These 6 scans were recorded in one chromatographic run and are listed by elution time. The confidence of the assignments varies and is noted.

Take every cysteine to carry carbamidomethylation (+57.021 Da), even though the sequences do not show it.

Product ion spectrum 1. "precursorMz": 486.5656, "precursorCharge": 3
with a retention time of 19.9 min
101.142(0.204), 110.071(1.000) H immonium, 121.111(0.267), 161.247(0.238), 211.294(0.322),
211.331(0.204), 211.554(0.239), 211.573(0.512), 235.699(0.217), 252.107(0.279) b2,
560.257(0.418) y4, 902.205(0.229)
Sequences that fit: {"NHALNPNHPCQR": "tentative"}

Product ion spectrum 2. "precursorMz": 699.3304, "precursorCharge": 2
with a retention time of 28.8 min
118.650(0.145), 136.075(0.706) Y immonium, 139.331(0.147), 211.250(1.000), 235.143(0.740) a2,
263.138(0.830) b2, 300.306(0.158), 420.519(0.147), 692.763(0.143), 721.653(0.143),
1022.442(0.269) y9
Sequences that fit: {"VYLDEDTDKSGR": "tentative"}

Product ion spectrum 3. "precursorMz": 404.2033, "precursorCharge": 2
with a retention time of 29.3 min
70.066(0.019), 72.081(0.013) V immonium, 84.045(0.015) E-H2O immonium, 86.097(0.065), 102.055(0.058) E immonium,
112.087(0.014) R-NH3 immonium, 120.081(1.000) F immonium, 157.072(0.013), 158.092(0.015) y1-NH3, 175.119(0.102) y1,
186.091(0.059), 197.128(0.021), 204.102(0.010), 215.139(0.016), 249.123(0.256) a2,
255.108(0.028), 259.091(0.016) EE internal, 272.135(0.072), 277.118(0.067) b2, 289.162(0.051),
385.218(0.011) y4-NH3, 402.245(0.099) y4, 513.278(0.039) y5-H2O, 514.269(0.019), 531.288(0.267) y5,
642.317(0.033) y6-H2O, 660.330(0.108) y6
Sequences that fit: {"FEEAGVR": "fairly confident"}
PTMs: none
Error: -0.3 ppm
Matched intensity: 85%
Bond coverage: 4 of 6

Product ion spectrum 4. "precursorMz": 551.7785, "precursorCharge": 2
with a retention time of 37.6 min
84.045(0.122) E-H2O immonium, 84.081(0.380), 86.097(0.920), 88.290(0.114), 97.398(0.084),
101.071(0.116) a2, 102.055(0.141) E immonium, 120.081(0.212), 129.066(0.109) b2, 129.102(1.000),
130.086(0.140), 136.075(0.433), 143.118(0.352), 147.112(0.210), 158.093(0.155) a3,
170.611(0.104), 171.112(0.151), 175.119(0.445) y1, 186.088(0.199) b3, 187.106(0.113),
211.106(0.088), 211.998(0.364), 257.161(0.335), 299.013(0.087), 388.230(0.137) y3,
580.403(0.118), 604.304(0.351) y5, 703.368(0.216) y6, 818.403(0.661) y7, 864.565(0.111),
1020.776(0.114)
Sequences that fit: {"GAGVDVSEVNR": "confident"}
PTMs: none
Error: +0.9 ppm
Matched intensity: 33%
Bond coverage: 7 of 10

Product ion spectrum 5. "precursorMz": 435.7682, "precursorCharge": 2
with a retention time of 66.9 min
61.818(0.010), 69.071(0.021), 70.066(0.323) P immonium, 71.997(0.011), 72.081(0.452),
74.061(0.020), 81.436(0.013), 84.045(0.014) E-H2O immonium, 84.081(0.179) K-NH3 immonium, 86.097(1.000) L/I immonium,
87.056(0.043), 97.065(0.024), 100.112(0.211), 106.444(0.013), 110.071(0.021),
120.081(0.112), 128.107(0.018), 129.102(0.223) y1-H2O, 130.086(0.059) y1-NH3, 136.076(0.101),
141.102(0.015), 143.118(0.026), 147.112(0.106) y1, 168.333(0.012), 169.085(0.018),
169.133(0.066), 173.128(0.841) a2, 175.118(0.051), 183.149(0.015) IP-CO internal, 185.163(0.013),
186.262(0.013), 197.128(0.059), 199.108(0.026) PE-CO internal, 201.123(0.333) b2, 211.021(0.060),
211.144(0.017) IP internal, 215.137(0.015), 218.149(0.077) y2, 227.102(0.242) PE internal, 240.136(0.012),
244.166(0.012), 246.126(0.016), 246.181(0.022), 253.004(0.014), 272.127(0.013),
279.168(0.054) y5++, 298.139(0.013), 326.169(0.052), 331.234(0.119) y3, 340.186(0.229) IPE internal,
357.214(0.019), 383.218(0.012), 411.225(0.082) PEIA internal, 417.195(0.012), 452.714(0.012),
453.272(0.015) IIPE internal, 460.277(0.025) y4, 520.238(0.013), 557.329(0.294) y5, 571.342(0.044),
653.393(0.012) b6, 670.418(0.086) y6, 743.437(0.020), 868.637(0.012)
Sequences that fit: {"SIIPEIAK": "fairly confident"}
PTMs: none
Error: -0.4 ppm
Matched intensity: 72%
Bond coverage: 6 of 7

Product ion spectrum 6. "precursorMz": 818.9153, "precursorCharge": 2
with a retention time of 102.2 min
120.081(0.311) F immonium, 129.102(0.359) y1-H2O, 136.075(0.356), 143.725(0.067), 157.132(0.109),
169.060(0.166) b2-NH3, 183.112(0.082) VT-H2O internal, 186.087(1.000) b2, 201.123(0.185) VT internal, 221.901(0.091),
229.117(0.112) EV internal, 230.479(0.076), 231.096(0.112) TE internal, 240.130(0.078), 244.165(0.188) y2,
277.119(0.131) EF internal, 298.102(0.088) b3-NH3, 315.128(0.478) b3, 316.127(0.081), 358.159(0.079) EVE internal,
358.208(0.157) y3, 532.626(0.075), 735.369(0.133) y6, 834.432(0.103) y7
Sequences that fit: {"GQEVEFIVTEFNPK": "fairly confident"}
PTMs: none
Error: +1.0 ppm
Matched intensity: 80%
Bond coverage: 6 of 13

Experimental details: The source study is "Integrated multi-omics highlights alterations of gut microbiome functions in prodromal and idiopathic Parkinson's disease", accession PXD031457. Sample conditions: organism: human gut metagenome; material: feces. The protease here was trypsin. The instrument used was Q Exactive HF.